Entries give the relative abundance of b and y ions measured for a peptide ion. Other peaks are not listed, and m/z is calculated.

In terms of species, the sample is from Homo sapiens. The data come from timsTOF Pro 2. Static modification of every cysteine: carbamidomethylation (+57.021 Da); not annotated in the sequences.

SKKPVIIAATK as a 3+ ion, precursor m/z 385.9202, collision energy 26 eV
248.16	719	y2
319.20	561	y3
344.23	976	b3
390.23	508	y4
419.28	146	b8^2+
470.81	450	y9^2+
503.32	999	y5
540.35	631	b5
616.40	485	y6
653.43	514	b6
715.47	421	y7
908.59	53	b9
940.62	304	y9

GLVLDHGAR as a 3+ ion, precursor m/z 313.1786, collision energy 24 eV
278.14	165	y5^2+
303.18	102	y3
334.68	219	y6^2+
440.24	188	y4
555.26	999	y5
668.35	259	y6

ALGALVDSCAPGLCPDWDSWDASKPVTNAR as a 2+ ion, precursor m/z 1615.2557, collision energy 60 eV
657.37	547	y6
785.46	833	y7
943.53	999	y9
958.47	107	b10
1112.54	535	b12
1385.66	440	b14
1446.70	107	y13

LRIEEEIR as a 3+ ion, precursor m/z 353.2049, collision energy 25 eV
270.19	785	b2
288.20	663	y2
383.28	492	b3
417.25	423	y3
472.76	496	y7^2+
512.32	801	b4
546.29	823	y4
641.36	236	b5
675.33	999	y5
770.40	34	b6
788.41	427	y6